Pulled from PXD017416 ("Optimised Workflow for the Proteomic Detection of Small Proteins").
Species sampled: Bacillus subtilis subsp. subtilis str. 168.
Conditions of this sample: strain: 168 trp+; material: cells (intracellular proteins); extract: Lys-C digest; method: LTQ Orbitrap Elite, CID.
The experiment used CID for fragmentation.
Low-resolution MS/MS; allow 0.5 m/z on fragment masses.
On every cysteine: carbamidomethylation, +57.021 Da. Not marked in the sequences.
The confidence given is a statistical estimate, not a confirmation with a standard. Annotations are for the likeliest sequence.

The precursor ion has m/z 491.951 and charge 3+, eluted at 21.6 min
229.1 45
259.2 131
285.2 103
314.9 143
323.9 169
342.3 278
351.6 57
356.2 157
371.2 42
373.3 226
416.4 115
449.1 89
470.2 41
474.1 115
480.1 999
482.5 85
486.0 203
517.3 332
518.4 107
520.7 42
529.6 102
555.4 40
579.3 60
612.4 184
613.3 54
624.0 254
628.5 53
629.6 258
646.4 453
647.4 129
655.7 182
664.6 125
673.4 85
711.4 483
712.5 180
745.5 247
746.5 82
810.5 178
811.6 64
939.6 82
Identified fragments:
y3 416.4
y4 517.3
y4^2 259.2
y5 646.4
y5^2 323.9
y6 745.5
y6^2 373.3
y9^2 529.6
y10^2 579.3
y11^2 629.6
y12^2 673.4
y12^3 449.1
b12^2 664.6
y2-H2O 285.2
y5-H2O 628.5
b5-H2O 555.4
b6-H2O 612.4
b7-H2O 711.4
b7-H2O^2 356.2
b8-H2O 810.5
b9-H2O 939.6
b12-H2O^2 655.7
precursor-H2O^3 486.0
y4+i 518.4
y5+i 647.4
b7-H2O+i 712.5
y6+i 746.5
b8-H2O+i 811.6
Candidates:
- ESTVRGVVETLRK, probability 99%
Mods: none; Theoretical neutral mass: 1472.8311 Da; Intensity explained: 68%; Cleavages seen: 9 of 12; Organism: Bacillus subtilis